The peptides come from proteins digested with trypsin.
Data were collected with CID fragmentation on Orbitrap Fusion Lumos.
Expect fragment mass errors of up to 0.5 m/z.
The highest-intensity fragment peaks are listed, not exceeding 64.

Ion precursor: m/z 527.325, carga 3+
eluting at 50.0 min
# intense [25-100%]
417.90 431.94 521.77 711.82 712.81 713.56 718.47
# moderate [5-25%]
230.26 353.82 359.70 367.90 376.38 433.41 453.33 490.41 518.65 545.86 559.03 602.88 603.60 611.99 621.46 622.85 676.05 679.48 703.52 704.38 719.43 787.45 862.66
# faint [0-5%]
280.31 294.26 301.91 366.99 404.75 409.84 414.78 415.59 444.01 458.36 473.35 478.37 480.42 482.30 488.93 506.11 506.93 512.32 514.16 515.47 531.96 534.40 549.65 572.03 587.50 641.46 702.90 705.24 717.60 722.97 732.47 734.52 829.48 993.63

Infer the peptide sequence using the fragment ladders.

Precursor m/z 527.325 at 3+ works out to 1578.953 Da neutral mass.

Start at 19.018 (water plus a proton) and follow the y series from the C-terminus:
y1 376.38: +357.36 = K(+229.16)
y2 490.41: +114.03 = N
y3 621.46: +131.05 = M
y4 718.47: +97.01 = P
y6 993.63: +275.16 = a gap consistent with C(+57.02) + D, or F + Q, or M(+15.99) + Q
Gap between the last y ion and the whole peptide (MH+): 586.33 = K(+229.16) with the terminal +229.16

b ladder (N-terminus first), start = proton (1.007):
b1 587.50: +586.49 = K(+229.16) with the terminal +229.16
b2 734.52: +147.02 = F
b3 862.66: +128.14 = Q

The spectrum is assigned to [TMT6plex]-K[TMT6plex]FQPMNK[TMT6plex], calculated mass 1578.952 Da.

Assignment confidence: 99%
Assigned peaks: b3++ = 431.94, y4 = 718.47, precursor-H2O+++ = 521.77, y1 = 376.38, y2 = 490.41, b2++ = 367.90, b3 = 862.66, b6++ = 602.88, b5++ = 545.86, y3 = 621.46, y4 iso1 = 719.43, b4++ = 480.42, b1 = 587.50, b2 = 734.52, y6 = 993.63, b2-NH3 = 717.60, y2-NH3 = 473.35